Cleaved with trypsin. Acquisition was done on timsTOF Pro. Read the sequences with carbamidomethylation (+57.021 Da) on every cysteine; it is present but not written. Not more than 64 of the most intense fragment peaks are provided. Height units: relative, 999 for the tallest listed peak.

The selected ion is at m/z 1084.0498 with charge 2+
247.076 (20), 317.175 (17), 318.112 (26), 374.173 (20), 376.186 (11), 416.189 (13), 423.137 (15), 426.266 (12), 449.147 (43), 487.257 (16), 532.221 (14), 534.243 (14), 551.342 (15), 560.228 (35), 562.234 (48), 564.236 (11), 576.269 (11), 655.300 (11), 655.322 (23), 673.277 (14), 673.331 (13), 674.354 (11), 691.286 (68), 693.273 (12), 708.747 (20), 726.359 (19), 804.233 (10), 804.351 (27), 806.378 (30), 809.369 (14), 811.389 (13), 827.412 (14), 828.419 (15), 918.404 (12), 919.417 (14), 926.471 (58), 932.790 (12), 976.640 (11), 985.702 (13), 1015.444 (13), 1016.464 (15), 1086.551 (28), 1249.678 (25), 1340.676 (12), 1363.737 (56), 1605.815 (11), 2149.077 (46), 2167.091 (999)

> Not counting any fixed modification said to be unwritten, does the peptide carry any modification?
None to report.

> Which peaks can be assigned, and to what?
y5 655.32, y6 726.36, y7 827.41, y8 926.47, y11 1249.68, y12 1363.74, b2 247.08, b3 318.11, b4 449.15, b5 562.23, b6 691.29, b7 804.35, b8 918.40, b9 1015.44, b12 1340.68, b6-18 673.28, a5 534.24, prec 2167.09, int MLE 374.17, int MLEI 487.26

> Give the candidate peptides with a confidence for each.
DMAMLEINPLIVTADDHLR
Estimated probability: 99%
Competing matches: none

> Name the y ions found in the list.
y5, y6, y7, y8, y11 and y12.

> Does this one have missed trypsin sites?
The peptide contains none.